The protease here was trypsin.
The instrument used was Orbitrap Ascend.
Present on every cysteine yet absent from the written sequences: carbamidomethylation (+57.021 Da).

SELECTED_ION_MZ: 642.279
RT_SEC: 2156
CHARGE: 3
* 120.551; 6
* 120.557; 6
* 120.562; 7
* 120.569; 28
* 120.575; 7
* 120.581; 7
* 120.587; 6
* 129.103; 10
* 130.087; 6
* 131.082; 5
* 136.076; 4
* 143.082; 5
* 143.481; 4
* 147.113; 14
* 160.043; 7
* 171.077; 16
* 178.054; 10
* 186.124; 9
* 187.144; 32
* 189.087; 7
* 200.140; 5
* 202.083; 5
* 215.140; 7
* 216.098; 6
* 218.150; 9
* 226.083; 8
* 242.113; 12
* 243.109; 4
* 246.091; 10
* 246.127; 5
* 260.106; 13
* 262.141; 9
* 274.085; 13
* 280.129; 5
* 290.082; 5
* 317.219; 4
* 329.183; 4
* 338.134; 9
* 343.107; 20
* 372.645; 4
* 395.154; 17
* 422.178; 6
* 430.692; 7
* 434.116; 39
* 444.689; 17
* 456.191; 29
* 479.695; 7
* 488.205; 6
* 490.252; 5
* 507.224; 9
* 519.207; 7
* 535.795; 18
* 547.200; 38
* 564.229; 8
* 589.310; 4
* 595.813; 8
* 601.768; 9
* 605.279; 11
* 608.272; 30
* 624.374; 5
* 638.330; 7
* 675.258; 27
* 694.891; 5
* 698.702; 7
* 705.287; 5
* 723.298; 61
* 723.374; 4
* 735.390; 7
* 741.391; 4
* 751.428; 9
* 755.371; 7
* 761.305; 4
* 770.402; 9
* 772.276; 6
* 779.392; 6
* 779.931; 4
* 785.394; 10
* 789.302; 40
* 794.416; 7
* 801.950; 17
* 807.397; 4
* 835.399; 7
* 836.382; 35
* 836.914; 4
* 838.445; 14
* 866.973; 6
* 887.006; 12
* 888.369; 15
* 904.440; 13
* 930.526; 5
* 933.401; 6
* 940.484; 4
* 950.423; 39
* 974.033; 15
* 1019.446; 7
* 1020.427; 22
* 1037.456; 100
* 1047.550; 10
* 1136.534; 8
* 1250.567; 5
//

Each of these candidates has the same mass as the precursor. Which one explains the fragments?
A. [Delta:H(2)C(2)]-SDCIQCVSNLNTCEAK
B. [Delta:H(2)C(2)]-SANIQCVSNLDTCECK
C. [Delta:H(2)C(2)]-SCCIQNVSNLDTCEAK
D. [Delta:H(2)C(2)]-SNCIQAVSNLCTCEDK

Best fit: C
The number of matched b and y ions is 5 for A, 1 for B, 16 for C and 2 for D.

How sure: high
Explained peaks:
147.113: y1
218.150: y2
507.224: y4
608.272: y5
723.298: y6
836.382: y7
950.423: y8
1037.456: y9
1136.534: y10
1250.567: y11
274.085: b2
434.116: b3
547.200: b4
675.258: b5
789.302: b6
888.369: b7
129.103: y1-H2O
130.087: y1-NH3
200.140: y2-H2O
329.183: y3-H2O
705.287: y6-H2O
933.401: y8-NH3
1019.446: y9-H2O
1020.427: y9-NH3
772.276: b6-NH3
246.091: a2
519.207: a4
761.305: a6
202.083: int. SN
243.109: int. QN
290.082: int. CE